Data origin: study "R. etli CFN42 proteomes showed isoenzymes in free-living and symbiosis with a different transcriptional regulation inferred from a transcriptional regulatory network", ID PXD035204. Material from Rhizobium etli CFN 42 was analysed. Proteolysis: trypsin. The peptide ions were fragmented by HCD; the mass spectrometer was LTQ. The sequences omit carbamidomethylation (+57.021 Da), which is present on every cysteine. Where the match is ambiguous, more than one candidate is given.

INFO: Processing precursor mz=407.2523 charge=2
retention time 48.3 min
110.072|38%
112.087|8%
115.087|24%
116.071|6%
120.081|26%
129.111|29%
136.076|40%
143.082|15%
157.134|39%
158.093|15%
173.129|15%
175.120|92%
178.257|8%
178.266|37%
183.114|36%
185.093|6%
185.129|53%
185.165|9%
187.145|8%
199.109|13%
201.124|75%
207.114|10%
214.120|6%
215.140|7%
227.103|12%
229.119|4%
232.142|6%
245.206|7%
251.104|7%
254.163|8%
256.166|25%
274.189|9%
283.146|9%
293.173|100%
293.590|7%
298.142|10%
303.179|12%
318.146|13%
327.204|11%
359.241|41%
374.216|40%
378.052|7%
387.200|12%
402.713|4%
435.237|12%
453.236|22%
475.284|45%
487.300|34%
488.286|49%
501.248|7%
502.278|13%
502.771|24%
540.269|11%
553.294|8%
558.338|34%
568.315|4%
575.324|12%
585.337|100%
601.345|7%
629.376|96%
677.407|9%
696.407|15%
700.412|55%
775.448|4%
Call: IAAAIAAGR (prob. 0.65); or LAAAIAAGR (prob. 0.35)
Precursor neutral mass: 812.490 Da
Assigned peaks (first sequence): 112.09 = imm(R-NH3), 157.13 = a2, 158.09 = y1-NH3, 175.12 = y1, 185.13 = b2, 214.12 = internal AAA, 232.14 = y2, 256.17 = b3, 303.18 = y3, 327.20 = b4, 374.22 = y4, 487.30 = y5, 558.34 = y6, 629.38 = y7, 700.41 = y8